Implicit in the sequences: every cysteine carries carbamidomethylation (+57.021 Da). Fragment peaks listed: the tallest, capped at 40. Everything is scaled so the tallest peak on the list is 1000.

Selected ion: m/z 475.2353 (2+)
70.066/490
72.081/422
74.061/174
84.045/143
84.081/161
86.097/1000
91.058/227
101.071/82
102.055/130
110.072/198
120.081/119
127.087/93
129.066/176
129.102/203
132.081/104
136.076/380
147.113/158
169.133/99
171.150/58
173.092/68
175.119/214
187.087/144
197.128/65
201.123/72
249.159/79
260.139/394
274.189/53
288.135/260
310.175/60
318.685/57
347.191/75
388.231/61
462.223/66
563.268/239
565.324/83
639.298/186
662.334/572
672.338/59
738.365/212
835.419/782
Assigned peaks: 147.113 is y1, 347.191 is y3, 462.223 is y4, 563.268 is y5, 662.334 is y6, 288.135 is b2, 129.102 is y1-H2O, 74.061 is a1, 260.139 is a2, 72.081 is Imm-V, 84.045 is Imm-E-H2O, 84.081 is Imm-K-NH3, 102.055 is Imm-E
Likeliest peptide: TWVTDAEK [0.99]
Elemental formula: C42H64N10O15
Protein match: Aliphatic amidase (amiE, P11436)
Species: Pseudomonas aeruginosa
Neutral mass: 948.456 Da

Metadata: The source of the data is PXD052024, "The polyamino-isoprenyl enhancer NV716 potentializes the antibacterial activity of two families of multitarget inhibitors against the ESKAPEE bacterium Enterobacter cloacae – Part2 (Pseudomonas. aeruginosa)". The biological source of the sample is Pseudomonas aeruginosa BWHPSA046. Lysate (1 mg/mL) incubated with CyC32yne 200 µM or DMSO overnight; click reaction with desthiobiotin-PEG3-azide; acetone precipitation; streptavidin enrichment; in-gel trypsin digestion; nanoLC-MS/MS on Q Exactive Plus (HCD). Recorded for this sample: strain: PAO1; material: total cell lysate; extract: streptavidin enrichment of desthiobiotin-clicked proteins. Cleavage enzyme: trypsin. Data acquired on Q Exactive Plus. Multiply charged fragments may be listed at their singly charged m/z, since the data were charge-deconvoluted.